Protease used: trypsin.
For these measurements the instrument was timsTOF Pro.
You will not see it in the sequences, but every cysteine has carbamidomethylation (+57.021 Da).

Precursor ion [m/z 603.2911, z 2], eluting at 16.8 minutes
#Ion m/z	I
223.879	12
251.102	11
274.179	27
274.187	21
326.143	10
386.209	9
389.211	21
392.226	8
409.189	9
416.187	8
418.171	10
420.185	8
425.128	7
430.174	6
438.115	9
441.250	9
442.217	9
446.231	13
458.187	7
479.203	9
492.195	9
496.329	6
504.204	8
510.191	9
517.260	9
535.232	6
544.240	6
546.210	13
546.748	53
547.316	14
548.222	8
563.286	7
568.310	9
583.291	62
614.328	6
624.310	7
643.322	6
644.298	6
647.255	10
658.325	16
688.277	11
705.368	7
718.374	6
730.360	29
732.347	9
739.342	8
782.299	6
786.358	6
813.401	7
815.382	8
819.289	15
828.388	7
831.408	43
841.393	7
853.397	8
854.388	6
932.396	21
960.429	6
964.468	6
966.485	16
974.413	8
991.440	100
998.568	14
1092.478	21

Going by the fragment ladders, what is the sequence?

For the precursor at m/z 603.2911 in charge state 2+, the neutral mass is 1204.568 Da.

In the y series, reading runs from the C-terminus and begins at water plus a proton (19.018):
y2 274.187: +255.169 = perhaps R + V (order unknown)
y3 389.211: +115.024 = D
y4 446.231: +57.020 = G
y5 583.291: +137.060 = H
y6 730.360: +147.069 = F
y7 831.408: +101.048 = T
y8 991.440: +160.032 = C(+57.02)
y9 1092.478: +101.038 = T
From the final y ion to the whole peptide (MH+): 113.10 = L/I

The steps fix LTCTFHGD{255.169}, where a mass stands for residues that they leave open. L is written for L/I.

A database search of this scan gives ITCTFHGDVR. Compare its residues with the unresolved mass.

VR accounts for the 255.169 gap (calc. 255.170).
Calculated mass 1204.566 Da; observed 1204.568 Da.

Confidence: 0.99
Ion assignments:
* 274.187 = y2 +VR
* 389.211 = y3 +D
* 446.231 = y4 +G
* 583.291 = y5 +H
* 730.360 = y6 +F
* 831.408 = y7 +T
* 991.440 = y8 +C
* 1092.478 = y9 +T
* 546.748 = y9²⁺
* 409.189 = b7²⁺
* 932.396 = b8 +D
* 813.401 = y7-H2O
* 974.413 = y8-NH3
* 546.210 = CTFH internal